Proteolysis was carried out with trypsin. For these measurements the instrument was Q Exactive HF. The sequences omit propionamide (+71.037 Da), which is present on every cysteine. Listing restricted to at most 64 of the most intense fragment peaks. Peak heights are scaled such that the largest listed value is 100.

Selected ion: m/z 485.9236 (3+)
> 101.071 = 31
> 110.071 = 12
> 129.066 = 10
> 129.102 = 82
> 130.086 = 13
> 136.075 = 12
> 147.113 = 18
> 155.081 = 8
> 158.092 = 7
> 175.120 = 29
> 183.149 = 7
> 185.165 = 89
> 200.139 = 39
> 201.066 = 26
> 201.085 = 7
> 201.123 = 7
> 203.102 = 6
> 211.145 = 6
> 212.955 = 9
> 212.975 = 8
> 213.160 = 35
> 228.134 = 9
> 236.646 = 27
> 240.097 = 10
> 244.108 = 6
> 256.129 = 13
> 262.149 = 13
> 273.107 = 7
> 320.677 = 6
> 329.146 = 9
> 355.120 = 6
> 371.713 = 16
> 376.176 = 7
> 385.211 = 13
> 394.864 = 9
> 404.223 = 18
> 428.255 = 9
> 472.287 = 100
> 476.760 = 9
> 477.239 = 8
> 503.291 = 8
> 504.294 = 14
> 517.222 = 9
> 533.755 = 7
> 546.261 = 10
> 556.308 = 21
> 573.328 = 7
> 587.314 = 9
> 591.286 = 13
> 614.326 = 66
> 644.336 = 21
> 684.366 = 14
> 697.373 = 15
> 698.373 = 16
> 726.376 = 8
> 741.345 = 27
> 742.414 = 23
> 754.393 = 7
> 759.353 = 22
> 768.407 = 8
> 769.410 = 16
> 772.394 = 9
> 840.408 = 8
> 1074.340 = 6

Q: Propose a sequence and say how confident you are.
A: KVAEGAQQGDPLSR 99%

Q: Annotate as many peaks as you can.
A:
472.287  y4
101.071  Q immonium
175.120  y1
236.646  y4^2
644.336  y6
556.308  b6
684.366  b7
262.149  y2
772.394  y7
228.134  y4-17^2
587.314  y5
329.146  int AEGA
477.239  y9-18^2
158.092  y1-17
211.145  b2-17

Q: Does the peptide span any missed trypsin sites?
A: Number missed: 1, directly after K1.

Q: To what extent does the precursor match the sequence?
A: Expected m/z 485.9232; deviation +0.8 ppm.

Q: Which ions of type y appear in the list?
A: y1, y2, y4, y5, y6 and y7.